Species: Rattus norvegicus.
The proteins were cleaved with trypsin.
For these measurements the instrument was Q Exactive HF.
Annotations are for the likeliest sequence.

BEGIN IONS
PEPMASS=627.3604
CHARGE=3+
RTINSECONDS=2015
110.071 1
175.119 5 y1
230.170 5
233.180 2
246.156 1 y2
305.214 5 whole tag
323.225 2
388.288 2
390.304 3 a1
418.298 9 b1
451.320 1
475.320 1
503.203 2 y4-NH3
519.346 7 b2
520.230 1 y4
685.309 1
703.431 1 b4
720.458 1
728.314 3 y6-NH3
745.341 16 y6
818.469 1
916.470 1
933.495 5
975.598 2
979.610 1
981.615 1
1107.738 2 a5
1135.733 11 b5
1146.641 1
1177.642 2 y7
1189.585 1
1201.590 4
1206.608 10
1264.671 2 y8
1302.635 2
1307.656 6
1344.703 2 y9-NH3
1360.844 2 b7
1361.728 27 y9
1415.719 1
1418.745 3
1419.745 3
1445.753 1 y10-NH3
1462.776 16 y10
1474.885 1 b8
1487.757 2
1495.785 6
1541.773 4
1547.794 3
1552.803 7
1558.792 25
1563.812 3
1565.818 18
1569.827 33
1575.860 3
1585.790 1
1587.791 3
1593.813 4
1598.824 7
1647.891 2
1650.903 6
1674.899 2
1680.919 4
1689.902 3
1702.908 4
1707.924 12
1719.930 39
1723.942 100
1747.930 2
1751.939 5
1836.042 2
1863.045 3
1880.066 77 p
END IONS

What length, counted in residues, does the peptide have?
Its length is 11 residues.

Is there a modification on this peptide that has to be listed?
Yes. To be listed: a TMTpro tag on the N-terminus, a TMTpro tag on K5 and carbamidomethylation on C9.

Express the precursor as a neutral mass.
The expression (m/z − 1.00728) × 3 evaluates to 1879.059 Da.

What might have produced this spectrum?
(tmtpro)-LTPSK(tmtpro)PQNC(cam)AR, 99%

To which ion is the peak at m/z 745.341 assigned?
The ion y6 gives the peak at m/z 745.341; it corresponds to the last 6 residues (PQNCAR), charge 1+.